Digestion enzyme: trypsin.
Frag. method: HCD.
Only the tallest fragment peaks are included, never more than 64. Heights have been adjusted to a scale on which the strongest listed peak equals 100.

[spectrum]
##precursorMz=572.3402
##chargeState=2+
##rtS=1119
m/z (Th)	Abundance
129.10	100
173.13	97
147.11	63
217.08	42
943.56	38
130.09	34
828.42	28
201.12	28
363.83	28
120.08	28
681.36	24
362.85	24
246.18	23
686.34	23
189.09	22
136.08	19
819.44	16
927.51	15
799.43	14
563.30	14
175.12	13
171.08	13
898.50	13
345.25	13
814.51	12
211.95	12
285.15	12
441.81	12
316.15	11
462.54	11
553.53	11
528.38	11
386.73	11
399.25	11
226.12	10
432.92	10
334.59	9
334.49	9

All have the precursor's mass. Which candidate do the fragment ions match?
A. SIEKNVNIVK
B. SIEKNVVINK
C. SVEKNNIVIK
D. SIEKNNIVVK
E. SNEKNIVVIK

D, i.e. SIEKNNIVVK. For the b and y ions, the match counts are 6 for A, 4 for B, 2 for C, 9 for D and 2 for E.

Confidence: very high, 99%
Identified fragments:
147.11,y1
246.18,y2
345.25,y3
814.51,y7
943.56,y8
201.12,b2
686.34,b6
799.43,b7
898.50,b8
129.10,y1-H2O
130.09,y1-NH3
399.25,y7-NH3(2+)
173.13,a2